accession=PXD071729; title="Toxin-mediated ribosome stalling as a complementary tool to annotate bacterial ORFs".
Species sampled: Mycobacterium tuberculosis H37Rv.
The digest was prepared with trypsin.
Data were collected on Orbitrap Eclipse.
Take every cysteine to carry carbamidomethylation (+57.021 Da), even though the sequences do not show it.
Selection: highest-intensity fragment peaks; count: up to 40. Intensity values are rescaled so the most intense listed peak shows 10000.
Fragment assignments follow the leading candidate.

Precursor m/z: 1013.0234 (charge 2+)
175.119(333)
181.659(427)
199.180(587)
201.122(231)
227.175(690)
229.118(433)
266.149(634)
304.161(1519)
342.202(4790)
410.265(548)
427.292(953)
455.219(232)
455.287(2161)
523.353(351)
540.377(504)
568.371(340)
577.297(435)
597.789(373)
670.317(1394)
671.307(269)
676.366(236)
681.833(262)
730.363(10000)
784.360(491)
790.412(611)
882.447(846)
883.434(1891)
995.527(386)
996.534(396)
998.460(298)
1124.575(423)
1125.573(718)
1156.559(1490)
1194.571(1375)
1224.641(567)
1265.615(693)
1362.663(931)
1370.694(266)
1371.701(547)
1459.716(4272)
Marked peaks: y7 at 882.447, y9 at 1124.575, y8 iso1 at 996.534, y8 at 995.527, y1 at 175.119, y11 at 1370.694
First choice: AVVGEAQFVELPTYAFQR (prob. 0.90)
Molecular formula: C94H141N23O27
Calculated mass: 2024.0367 Da
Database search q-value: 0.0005
Protein match: Mycoketide-CoA synthase (pks12, I6XD69)
Protein positions: 2899-2916
Protein's organism: Mycobacterium tuberculosis
Stretches of unproven order: A1-Q7, F8-V9, P12-Q17